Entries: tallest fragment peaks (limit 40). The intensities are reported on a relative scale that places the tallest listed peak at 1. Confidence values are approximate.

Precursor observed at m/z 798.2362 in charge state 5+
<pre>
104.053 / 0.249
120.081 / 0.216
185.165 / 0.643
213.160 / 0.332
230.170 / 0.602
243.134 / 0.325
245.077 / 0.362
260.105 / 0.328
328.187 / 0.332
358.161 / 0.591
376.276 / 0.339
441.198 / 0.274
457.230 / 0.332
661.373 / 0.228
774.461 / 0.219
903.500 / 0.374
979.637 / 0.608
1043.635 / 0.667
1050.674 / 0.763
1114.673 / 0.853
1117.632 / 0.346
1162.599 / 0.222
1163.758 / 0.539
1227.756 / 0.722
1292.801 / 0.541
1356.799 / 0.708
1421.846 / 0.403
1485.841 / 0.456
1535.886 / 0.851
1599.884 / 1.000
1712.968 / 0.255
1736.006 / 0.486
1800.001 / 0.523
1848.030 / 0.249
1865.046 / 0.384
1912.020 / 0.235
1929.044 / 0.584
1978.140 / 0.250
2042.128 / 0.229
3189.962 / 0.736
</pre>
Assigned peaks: y1 376.276, y4 1043.635, y5 1114.673, y6 1227.756, y7 1356.799, y8 1485.841, y9 1599.884, y10 1712.968, y11 1800.001, y12 1929.044, y13 2042.128, b2 213.160, b3 328.187, b4 457.230, y4-CH4SO 979.637, y5-CH4SO 1050.674, y6-CH4SO 1163.758, y7-CH4SO 1292.801, y8-CH4SO 1421.846, y9-CH4SO 1535.886, y11-CH4SO 1736.006, y12-CH4SO 1865.046, y12-NH3 1912.020, y13-CH4SO 1978.140, a2 185.165, EL internal 243.134, DE internal 245.077, MQ internal 260.105, LDE internal 358.161, SK[+229.1629]TD internal 661.373, imm M 104.053, tag ion 230.170
Likeliest peptide: VLDELTLSK[+229.1629]TDLEMQIESLNEELAYM[+15.9949]K[+229.1629]K[+229.1629] (prob. 0.99)
Modified residues: a TMT 6/10/11-plex tag on K9, oxidation on M26, a TMT 6/10/11-plex tag on K27 and a TMT 6/10/11-plex tag on K28
Formula: C167[13C]12H299N36[15N]3O57S2
Calculated mass: 3986.1452 Da
Error: -0.1 ppm
Matched intensity: 86%
Bonds covered: 14 of 27
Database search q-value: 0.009
Protein's organism: Homo sapiens

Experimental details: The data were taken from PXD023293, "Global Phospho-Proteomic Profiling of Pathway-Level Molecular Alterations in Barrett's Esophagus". Organism of origin: Homo sapiens. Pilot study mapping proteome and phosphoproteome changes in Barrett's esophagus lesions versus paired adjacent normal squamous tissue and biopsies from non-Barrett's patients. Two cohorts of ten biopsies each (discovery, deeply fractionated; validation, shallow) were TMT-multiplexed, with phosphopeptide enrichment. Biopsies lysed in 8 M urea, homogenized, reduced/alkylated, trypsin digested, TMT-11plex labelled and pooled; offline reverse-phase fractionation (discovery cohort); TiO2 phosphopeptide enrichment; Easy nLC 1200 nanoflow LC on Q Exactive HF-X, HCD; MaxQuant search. Digestion: trypsin. Acquisition was done on Q Exactive HF-X. These are deconvoluted peaks, so an ion of higher charge, the precursor included, can appear at its 1+ m/z.